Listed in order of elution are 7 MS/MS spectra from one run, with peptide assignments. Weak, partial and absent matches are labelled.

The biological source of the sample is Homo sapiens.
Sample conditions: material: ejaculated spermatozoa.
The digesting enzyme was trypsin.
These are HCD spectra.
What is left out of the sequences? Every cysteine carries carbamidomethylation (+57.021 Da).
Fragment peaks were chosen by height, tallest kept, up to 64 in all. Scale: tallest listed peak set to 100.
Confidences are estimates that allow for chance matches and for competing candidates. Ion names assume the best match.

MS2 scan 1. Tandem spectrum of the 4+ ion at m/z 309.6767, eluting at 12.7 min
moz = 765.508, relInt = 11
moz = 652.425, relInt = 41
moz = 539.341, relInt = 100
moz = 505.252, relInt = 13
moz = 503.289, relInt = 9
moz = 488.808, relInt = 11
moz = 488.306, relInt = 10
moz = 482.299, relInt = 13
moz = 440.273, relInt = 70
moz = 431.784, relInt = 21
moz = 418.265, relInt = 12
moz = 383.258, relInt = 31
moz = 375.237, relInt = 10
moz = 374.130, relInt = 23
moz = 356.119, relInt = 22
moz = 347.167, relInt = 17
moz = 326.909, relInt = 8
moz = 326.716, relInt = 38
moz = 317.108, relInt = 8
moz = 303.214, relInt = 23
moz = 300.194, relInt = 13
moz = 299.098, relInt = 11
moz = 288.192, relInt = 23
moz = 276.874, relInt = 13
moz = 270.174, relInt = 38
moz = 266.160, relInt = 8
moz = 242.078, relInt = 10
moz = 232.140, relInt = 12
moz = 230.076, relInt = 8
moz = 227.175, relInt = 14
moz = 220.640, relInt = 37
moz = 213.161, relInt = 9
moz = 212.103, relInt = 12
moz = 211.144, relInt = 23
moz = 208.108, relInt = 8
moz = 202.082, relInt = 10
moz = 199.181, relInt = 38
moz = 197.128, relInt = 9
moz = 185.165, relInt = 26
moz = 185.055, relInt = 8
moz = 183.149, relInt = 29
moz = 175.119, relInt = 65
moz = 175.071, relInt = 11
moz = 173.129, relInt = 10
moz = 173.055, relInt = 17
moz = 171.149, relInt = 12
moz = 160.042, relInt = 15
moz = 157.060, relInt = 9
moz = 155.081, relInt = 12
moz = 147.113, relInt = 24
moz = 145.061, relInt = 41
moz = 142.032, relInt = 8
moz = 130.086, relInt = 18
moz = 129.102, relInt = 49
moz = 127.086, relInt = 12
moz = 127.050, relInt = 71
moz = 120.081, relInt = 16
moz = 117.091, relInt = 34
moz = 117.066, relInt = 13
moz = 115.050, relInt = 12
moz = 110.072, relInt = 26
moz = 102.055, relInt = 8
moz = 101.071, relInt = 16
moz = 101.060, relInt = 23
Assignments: y1 +R at 175.119, y2 +K at 303.214, y3 +H at 440.273, y3^2 at 220.640, y4 +V at 539.341, y4^2 at 270.174, y5 +I at 652.425, y5^2 at 326.716, y6 +L at 765.508, y6^2 at 383.258, y7^2 +P at 431.784, y7^3 at 288.192, y9^2 +GG at 488.808, b2 +GD at 173.055, b4 +SG at 317.108, b5 +G at 374.130, b3-18 at 242.078, b4-18 at 299.098, b5-18 at 356.119, a2 at 145.061, int. GG at 115.050, int. GP-28 at 127.086, int. GP at 155.081, int. PL-28 at 183.149, int. IV-28 at 185.165, int. LI-28 at 199.181, int. SGG at 202.082, int. PL at 211.144, int. GGP at 212.103, int. IV at 213.161, int. LI at 227.175, int. HK at 266.160, H immonium at 110.072
Match: GDSGGPLIVHKR (prob. 99%)
Calculated mass: 1234.6782 Da
Precursor mass error: -0.4 ppm
Protein's organism: Homo sapiens
Observed mass: 1234.678 Da

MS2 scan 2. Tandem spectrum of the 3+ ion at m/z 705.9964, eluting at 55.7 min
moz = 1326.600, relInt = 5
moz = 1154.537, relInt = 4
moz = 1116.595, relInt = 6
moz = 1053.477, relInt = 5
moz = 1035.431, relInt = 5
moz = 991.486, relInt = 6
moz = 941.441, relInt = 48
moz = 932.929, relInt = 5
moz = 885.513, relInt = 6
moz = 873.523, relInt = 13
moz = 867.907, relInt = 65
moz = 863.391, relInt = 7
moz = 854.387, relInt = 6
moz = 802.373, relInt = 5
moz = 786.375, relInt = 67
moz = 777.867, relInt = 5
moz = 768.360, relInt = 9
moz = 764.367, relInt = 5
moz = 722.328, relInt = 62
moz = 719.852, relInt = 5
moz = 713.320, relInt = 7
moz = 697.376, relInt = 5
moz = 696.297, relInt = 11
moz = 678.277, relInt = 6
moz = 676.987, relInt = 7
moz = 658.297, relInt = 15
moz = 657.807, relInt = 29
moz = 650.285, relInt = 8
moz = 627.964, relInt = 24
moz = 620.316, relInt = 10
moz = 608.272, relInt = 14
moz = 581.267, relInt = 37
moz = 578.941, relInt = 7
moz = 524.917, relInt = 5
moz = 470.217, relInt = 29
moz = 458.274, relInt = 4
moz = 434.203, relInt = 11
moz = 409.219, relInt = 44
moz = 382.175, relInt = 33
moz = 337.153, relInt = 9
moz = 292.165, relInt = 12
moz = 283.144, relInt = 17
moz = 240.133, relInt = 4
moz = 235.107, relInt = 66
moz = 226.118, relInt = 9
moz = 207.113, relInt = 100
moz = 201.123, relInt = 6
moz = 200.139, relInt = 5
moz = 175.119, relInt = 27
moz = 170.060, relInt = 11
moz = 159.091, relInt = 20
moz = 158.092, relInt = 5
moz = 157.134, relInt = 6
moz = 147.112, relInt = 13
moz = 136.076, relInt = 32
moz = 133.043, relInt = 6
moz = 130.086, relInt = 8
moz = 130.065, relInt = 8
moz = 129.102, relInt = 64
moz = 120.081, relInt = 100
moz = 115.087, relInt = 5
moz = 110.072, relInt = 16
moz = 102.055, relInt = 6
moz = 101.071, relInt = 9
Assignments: y1 +R at 175.119, y3 +YA at 409.219, y5 +GD at 581.267, y6 +N[Deamidated] at 696.297, y8^2 +SR at 470.217, y10^2 +FE at 608.272, y11^2 +V at 657.807, y12^2 +E at 722.328, y13^2 +K at 786.375, y14^2 +Y at 867.907, y14^3 at 578.941, y15^2 +F at 941.441, y15^3 at 627.964, y16^3 +F at 676.987, b2 +SF at 235.107, b3 +F at 382.175, b6 +YKE at 802.373, b12^2 at 768.360, b14^2 +GD at 854.387, y1-17 at 158.092, y6-18 at 678.277, y12-18^2 at 713.320, y13-17^2 at 777.867, y15-17^2 at 932.929, a2 at 207.113, int. YK at 292.165, E immonium at 102.055, F immonium at 120.081, Y immonium at 136.076
Match: SFFYKEVFESRN[Deamidated]GDYAR (prob. 99%)
Calculated mass: 2114.9698 Da
Precursor mass error: -1.1 ppm
Protein's organism: Homo sapiens
Observed mass: 2114.967 Da

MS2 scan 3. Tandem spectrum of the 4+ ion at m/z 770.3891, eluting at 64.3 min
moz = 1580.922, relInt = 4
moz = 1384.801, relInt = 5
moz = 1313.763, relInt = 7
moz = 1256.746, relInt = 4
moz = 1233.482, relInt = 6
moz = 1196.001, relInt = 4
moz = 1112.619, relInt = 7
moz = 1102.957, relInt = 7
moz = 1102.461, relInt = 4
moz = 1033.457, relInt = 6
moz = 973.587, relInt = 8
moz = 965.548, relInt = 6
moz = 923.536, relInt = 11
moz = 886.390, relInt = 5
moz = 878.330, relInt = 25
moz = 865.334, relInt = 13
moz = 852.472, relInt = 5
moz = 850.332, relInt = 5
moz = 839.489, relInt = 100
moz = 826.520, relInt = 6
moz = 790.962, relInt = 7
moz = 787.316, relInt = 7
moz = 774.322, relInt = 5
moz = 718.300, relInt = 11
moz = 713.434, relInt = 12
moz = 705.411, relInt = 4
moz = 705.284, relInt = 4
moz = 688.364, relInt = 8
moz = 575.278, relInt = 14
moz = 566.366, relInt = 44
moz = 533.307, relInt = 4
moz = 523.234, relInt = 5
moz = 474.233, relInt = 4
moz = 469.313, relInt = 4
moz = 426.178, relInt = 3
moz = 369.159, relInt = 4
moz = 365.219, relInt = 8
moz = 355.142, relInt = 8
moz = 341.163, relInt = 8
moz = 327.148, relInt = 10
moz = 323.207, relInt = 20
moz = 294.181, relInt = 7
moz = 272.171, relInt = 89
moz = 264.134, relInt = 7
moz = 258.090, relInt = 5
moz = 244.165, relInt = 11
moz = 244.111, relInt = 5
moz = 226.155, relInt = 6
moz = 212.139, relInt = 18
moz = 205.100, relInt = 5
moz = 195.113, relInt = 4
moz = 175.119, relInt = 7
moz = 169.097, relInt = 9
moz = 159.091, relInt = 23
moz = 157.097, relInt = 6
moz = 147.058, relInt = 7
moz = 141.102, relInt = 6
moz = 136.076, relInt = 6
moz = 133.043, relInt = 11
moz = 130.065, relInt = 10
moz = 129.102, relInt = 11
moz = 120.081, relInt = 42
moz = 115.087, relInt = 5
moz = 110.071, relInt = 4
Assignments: y2 +PK at 244.165, y4 +PK at 469.313, y5 +P at 566.366, y6 +F at 713.434, y7 +L at 826.520, y8 +F at 973.587, y11 +PSV at 1256.746, y12 +G at 1313.763, y13 +A at 1384.801, y15 +PV at 1580.922, y15^2 at 790.962, y16^2 +P at 839.489, y18^2 +PA at 923.536, y1-18 at 129.102, y2-18 at 226.155, int. PPV at 294.181, int. PPK at 323.207, int. CPP at 355.142, int. APPV at 365.219, int. PCPA at 426.178, int. PPCPA at 523.234, int. PAPPVA at 533.307, F immonium at 120.081, C(cam) immonium at 133.043
Match: [Acetyl]-KCCVECPPCPAPPVAGPSVFLFPPKPK (prob. 80%); K[Acetyl]CCVECPPCPAPPVAGPSVFLFPPKPK (prob. 5%)
Protein's organism: Homo sapiens
Observed mass: 3077.527 Da

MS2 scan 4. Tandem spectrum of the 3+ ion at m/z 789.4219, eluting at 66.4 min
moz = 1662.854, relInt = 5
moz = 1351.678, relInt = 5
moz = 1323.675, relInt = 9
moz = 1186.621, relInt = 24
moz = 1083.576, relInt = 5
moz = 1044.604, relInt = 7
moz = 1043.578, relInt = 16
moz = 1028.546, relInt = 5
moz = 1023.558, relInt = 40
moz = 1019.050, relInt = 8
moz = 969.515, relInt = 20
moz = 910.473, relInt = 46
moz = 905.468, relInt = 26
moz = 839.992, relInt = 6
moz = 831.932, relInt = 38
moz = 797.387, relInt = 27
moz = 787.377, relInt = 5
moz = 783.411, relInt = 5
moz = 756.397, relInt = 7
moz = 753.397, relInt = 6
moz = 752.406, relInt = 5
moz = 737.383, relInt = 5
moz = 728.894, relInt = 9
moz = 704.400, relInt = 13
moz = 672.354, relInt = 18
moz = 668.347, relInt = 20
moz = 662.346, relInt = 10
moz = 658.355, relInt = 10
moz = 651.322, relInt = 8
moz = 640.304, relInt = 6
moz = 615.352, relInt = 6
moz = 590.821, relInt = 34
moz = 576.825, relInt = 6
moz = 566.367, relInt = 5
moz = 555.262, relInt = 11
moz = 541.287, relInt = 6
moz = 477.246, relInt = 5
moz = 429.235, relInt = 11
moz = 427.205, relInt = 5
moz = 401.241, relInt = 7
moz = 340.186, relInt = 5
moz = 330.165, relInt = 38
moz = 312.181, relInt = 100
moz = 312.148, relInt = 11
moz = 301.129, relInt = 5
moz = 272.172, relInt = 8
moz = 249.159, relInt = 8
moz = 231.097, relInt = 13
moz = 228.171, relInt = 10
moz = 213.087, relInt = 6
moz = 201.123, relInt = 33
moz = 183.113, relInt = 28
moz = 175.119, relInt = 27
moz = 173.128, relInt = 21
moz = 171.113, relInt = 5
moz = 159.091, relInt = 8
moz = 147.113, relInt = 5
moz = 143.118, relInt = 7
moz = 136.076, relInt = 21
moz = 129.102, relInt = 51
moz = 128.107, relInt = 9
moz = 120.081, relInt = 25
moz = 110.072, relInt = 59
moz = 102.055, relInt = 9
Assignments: y1 +R at 175.119, y2 +H at 312.181, y3 +D at 427.205, y4 +Q at 555.262, y5 +L at 668.347, y6 +E at 797.387, y7 +L at 910.473, y8 +I at 1023.558, y9 +Y at 1186.621, y10 +H at 1323.675, y10^2 at 662.346, y12^2 +LE at 783.411, y13 +P at 1662.854, y13^2 at 831.932, y14^2 +F at 905.468, y15^2 +K at 969.515, y16^2 +V at 1019.050, y17^2 +E at 1083.576, y18^3 +T at 756.397, b2 +VT at 201.123, b3 +E at 330.165, b4 +V at 429.235, b6 +KF at 704.400, b9 +PLE at 1043.578, b10^2 +H at 590.821, b11^2 +Y at 672.354, b12^2 +I at 728.894, y5-17 at 651.322, b2-18 at 183.113, a2 at 173.128, a4 at 401.241, int. TE-18 at 213.087, int. VK at 228.171, int. TE at 231.097, int. HY at 301.129, int. PLE at 340.186, int. PLEH at 477.246, int. PLEHY at 640.304, int. PLEHYI at 753.397, E immonium at 102.055, H immonium at 110.072, F immonium at 120.081, Y immonium at 136.076
Match: VTEVKFPLEHYILELQDHR (prob. 99%)
Calculated mass: 2365.2430 Da
Precursor mass error: +0.4 ppm
Protein's organism: Homo sapiens
Observed mass: 2365.244 Da

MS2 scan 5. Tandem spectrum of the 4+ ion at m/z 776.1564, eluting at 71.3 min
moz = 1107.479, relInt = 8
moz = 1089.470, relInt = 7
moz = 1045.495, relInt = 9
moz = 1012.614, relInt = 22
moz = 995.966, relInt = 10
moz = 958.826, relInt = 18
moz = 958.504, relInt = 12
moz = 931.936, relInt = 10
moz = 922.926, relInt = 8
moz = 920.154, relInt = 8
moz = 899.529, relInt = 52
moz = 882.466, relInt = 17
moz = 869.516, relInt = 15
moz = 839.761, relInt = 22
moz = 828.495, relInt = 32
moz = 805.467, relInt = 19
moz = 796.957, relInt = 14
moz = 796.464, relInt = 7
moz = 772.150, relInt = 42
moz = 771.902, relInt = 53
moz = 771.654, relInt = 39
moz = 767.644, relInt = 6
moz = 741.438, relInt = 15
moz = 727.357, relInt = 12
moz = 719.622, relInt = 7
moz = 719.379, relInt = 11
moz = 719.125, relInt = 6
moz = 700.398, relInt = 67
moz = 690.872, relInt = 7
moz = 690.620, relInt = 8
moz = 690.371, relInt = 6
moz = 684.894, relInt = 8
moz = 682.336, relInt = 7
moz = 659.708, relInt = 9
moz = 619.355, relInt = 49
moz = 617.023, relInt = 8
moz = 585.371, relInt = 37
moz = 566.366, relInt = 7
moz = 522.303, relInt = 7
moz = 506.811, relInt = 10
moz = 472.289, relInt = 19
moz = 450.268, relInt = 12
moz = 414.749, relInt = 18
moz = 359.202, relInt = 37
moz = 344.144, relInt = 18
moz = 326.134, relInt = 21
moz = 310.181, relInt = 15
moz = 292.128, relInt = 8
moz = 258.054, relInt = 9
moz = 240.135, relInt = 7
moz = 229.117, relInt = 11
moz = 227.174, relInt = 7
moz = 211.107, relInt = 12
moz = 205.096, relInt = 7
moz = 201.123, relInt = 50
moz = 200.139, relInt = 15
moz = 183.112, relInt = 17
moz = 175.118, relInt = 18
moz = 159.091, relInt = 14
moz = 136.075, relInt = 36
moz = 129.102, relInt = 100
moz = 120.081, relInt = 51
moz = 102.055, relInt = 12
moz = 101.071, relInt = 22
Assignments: y1 +R at 175.118, y3 +PS at 359.202, y4 +L at 472.289, y5 +L at 585.371, y6 +D at 700.398, y7 +K at 828.495, y7^2 at 414.749, y8 +A at 899.529, y8^2 at 450.268, y9 +I at 1012.614, y9^2 at 506.811, y12^2 +EQV at 684.894, y13^2 +L at 741.438, y14^2 +Q at 805.467, y15^2 +K at 869.516, y22^3 at 882.466, y23^3 +L at 920.154, y23^4 at 690.371, y24^3 +D at 958.504, y24^4 at 719.125, b2 +EV at 229.117, b3 +D at 344.144, b9 at 1107.479, b15^2 at 931.936, b16^2 +Q at 995.966, b17^2 +V at 1045.495, b21^3 at 839.761, y14-18^2 at 796.464, y14-17^2 at 796.957, b2-18 at 211.107, b3-18 at 326.134, b6-18 at 682.336, b9-18 at 1089.470, b15-18^2 at 922.926, a1 at 102.055, a2 at 201.123, prec-18^4 at 771.654, prec-17^4 at 771.902, int. AK at 200.139, int. LL at 227.174, Q immonium at 101.071, Y immonium at 136.075, y23^4 13C at 690.620, y23^4 13C2 at 690.872, y24^4 13C at 719.379, prec-17^4 13C at 772.150
Match: EVDLKDYEDQQ[Deamidated]KQLEQVIAKDLLPSR (prob. 50%); EVDLKDYEDQ[Deamidated]QKQLEQVIAKDLLPSR (prob. 50%)
Protein's organism: Homo sapiens
Observed mass: 3100.596 Da

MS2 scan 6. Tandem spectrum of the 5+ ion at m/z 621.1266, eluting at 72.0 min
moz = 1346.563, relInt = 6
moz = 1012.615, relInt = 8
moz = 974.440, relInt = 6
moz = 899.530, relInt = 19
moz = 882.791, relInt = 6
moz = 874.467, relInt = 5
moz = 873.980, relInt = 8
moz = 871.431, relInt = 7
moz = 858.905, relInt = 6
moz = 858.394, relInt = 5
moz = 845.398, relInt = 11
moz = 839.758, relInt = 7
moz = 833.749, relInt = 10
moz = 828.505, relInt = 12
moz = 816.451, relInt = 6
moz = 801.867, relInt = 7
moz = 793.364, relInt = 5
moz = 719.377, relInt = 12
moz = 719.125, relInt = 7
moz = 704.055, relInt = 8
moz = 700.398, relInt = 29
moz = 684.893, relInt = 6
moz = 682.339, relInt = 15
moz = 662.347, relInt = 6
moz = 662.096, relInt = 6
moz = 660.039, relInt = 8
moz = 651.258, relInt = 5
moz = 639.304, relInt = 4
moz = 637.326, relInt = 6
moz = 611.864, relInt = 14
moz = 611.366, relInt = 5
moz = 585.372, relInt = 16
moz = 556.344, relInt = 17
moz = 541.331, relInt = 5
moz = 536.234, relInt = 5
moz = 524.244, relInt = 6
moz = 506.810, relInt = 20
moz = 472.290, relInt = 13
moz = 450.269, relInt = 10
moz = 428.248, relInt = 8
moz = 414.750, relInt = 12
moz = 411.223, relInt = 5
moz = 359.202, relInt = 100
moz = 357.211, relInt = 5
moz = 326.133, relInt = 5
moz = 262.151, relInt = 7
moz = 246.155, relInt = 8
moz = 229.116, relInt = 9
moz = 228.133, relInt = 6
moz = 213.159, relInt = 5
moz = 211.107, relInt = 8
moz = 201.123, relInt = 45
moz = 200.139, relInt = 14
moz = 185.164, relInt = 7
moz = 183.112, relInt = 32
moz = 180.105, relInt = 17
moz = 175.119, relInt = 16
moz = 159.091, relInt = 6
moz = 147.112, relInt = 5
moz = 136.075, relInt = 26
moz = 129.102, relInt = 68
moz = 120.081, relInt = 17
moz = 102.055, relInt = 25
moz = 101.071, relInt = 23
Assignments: y1 +R at 175.119, y2 +S at 262.151, y3 +P at 359.202, y3^2 at 180.105, y4 +L at 472.290, y5 +L at 585.372, y6 +D at 700.398, y7^2 +K at 414.750, y8 +A at 899.530, y8^2 at 450.269, y9 +I at 1012.615, y9^2 at 506.810, y10^2 +V at 556.344, y12^2 +EQ at 684.893, y18^3 at 704.055, b2 +EV at 229.116, b21^3 at 839.758, y4-17^2 at 228.133, y11-18^2 at 611.366, y11-17^2 at 611.864, b2-18 at 211.107, b3-18 at 326.133, b6-18 at 682.339, b7-18 at 845.398, b8-18 at 974.440, b11-18 at 1346.563, b13-18^2 at 801.867, b14-17^2 at 858.905, a1 at 102.055, a2 at 201.123, int. VI-28 at 185.164, int. AK at 200.139, int. VI at 213.159, int. DLK at 357.211, int. IAKD at 428.248, int. KDYE at 536.234, Q immonium at 101.071, Y immonium at 136.075
Match: EVDLKDYEDQQ[Deamidated]KQLEQVIAKDLLPSR (prob. 30%); EVDLKDYEDQ[Deamidated]QKQLEQVIAKDLLPSR (prob. 30%); EVDLKDYEDQQKQ[Deamidated]LEQVIAKDLLPSR (prob. 25%); EVDLKDYEDQQKQLEQVIAKDLLPSR isolated at M+1 (prob. 5%)
Protein's organism: Homo sapiens
Observed mass: 3100.597 Da

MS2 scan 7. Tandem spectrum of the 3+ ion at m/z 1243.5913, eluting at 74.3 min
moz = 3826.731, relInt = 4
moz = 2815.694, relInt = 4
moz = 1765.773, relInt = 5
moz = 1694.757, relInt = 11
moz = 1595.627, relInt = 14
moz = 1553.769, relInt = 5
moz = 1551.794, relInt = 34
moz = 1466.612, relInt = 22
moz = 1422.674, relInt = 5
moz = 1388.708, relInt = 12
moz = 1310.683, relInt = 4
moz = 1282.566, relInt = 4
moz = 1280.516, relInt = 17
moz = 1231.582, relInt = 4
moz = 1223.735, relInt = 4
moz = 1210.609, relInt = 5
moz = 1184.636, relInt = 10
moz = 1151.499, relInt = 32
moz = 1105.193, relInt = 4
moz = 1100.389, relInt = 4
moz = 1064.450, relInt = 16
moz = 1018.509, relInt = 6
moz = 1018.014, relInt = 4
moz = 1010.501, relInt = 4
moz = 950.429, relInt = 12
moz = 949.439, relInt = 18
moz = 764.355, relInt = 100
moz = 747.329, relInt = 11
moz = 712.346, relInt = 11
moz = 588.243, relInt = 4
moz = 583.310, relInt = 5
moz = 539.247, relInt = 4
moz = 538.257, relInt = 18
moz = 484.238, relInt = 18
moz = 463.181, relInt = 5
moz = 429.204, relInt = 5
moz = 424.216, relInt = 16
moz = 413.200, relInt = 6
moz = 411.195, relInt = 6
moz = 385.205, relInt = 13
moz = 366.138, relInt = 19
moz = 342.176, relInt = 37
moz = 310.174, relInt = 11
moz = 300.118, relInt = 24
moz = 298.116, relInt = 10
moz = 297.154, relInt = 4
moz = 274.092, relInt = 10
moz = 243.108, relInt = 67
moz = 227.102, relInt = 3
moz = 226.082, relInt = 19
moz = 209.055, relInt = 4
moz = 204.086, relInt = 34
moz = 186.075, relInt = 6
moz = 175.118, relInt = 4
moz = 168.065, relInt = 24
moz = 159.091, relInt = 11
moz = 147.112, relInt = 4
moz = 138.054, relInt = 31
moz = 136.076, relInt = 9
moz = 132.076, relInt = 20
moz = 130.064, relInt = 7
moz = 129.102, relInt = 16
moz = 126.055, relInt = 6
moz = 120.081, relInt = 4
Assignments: y1 +K at 147.112, y2 +Y at 310.174, y3 +N at 424.216, y4 +N at 538.257, y6 +PE at 764.355, y8 +GQ at 949.439, b2 +NQ at 243.108, b3 +V at 342.176, b4 +S at 429.204, b18^2 at 1018.509, y1-18 at 129.102, y6-17 at 747.329, b2-17 at 226.082, b4-18 at 411.195, int. PSD at 300.118, int. PSDI at 413.200, int. YPSD at 463.181, int. PSDIA at 484.238, int. PSDIAV at 583.310, F immonium at 120.081, Y immonium at 136.076, W immonium at 159.091
Match: NQVSLTCLVK[Acetyl]GFYPSDIAVEWESNGQPENNYK (prob. 90%)
Calculated mass: 3727.7464 Da
Precursor mass error: +1.5 ppm
Observed mass: 3727.752 Da